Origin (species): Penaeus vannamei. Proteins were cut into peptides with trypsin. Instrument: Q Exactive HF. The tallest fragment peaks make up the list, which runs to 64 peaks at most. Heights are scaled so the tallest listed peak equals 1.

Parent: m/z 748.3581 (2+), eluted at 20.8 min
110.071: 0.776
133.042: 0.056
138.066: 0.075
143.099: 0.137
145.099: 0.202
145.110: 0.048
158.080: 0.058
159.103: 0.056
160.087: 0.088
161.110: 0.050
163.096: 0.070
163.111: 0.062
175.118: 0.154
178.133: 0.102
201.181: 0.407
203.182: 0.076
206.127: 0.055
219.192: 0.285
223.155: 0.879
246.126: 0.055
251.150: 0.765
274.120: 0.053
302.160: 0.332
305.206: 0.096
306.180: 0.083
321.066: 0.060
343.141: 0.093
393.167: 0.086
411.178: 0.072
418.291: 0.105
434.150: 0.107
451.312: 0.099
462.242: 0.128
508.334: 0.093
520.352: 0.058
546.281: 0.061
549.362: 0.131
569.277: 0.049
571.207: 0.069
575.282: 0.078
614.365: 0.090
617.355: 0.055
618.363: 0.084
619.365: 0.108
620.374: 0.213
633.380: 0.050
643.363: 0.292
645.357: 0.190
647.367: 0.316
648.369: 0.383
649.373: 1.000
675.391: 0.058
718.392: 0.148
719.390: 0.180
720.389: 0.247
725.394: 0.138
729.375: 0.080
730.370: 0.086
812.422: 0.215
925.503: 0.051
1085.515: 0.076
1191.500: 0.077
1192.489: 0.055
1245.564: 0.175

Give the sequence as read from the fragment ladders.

For precursor m/z 748.3581 and charge 2+: neutral mass 1494.702 Da.

y-ion ladder, read starting at the C-terminus, from H2O plus a proton (19.018):
y1 451.312: +432.294 = K(+304.21)
y2 508.334: +57.022 = G
y4 725.394: +217.060 = a gap that fits C(+57.02) + G (order open)
y5 812.422: +87.028 = S
y6 925.503: +113.081 = L/I
y7 1085.515: +160.012 = C(+57.02)
y8 1245.564: +160.049 = C(+57.02)
Gap between the last y ion and the whole peptide (MH+): 250.14 = a gap that fits H + L/I (order open)

b series read N-terminus first; origin at a proton (1.007):
b2 251.150: +250.143 = a gap that fits H + L/I (order open)
b3 411.178: +160.028 = C(+57.02)
b4 571.207: +160.029 = C(+57.02)

Partial sequence: [250.143 Da]C[Carbamidomethyl]C[Carbamidomethyl]LS[217.060 Da]GK[iTRAQ8plex]. Read L as L or I.

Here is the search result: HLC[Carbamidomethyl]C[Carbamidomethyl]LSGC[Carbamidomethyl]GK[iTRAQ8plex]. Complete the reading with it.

250.143 = HL (calculated 250.143)
217.060 = GC[Carbamidomethyl] (calculated 217.052)
The peptide's calculated mass is 1494.705 Da.

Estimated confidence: near certain
Ions assigned: 110.071 = Imm-H, 133.042 = Imm-C(cam), 223.155 = a2, 251.150 = b2, 393.167 = b3-H2O, 411.178 = b3, 434.150 = int LC[Carbamidomethyl]C[Carbamidomethyl], 451.312 = y1, 508.334 = y2, 571.207 = b4, 725.394 = y4, 812.422 = y5, 925.503 = y6, 1085.515 = y7, 1245.564 = y8